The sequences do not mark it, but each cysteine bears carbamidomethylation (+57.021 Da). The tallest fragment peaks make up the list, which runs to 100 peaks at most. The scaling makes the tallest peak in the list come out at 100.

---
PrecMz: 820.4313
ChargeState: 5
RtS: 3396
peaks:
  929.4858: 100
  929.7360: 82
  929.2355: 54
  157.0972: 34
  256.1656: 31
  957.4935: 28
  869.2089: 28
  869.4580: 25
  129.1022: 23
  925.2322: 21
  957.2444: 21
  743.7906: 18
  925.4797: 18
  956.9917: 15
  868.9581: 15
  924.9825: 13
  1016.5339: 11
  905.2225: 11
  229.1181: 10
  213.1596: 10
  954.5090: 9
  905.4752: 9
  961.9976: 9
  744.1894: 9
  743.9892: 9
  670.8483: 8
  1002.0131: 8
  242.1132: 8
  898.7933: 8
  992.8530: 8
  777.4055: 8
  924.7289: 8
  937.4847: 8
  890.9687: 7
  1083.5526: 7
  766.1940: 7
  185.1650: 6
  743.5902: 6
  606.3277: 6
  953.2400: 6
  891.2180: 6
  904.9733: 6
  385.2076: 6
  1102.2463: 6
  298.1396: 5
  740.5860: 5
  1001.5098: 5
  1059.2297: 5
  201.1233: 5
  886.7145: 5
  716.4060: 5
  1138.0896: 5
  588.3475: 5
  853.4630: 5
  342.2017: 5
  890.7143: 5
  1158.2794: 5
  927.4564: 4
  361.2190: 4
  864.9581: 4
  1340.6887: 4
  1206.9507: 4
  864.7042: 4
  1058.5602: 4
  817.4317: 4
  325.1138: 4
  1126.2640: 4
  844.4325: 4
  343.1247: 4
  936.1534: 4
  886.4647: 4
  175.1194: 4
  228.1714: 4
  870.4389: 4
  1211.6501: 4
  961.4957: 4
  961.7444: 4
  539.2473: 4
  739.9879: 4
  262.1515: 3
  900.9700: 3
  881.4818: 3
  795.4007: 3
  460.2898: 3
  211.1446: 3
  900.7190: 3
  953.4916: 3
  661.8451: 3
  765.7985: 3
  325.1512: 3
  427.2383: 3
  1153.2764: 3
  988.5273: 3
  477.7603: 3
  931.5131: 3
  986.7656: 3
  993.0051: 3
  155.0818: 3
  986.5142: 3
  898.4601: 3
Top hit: (carb)-LVEPGSPAEKAGLLAGDRLVEVNGENVEKETHQQVVSR (99%)
Modified residues: carbamylation on the N-terminus
Molecular formula: C174H289N53O61
Intensity explained: 33%
Measured neutral mass: 4097.120 Da
Order not shown by the fragments: P4-S6, P7-A8, G12-L13, A15-D17, R18-V22, G24-E25, N26-V27
Assignments:
y1 +R 175.12
y2 +S 262.15
y3 +V 361.22
y4 +V 460.29
y5 +Q 588.35
y6 +Q 716.41
y7 +H 853.46
y7^2 427.24
y8 +T 954.51
y8^2 477.76
y9 +E 1083.55
y10 +K 1211.65
y10^2 606.33
y11 +E 1340.69
y11^2 670.85
y13^2 +NV 777.41
y15^2 +GE 870.44
y16^2 +N 927.46
y21^3 817.43
y24^3 +AGD 898.46
y25^3 +L 936.15
y27^3 +GL 992.85
y28^3 +A 1016.53
y29^3 +K 1059.23
y30^3 +E 1102.25
y32^3 +PA 1158.28
y35^5 +PGS 743.59
b1 +(carb)-L 157.10
b2 +V 256.17
b3 +E 385.21
y8-17 937.48
y11-18^2 661.85
a1 129.10
a2 228.17
internal PGS 242.11
internal PAE 298.14
internal LVE 342.20
internal PGSPAE 539.25
y35^5 13C 743.79
y35^5 13C2 743.99
y35^5 13C3 744.19
y24^3 13C 898.79

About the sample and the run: The biological material was derived from Homo sapiens. Sample conditions: clinical group: histologically normal; time: adult; material: natural killer cells; extract: basic reversed-phase peptide fractionation; method: basic reversed-phase fractionation, LTQ Orbitrap Elite; fraction: 10. Digest: trypsin. The experiment used HCD for fragmentation.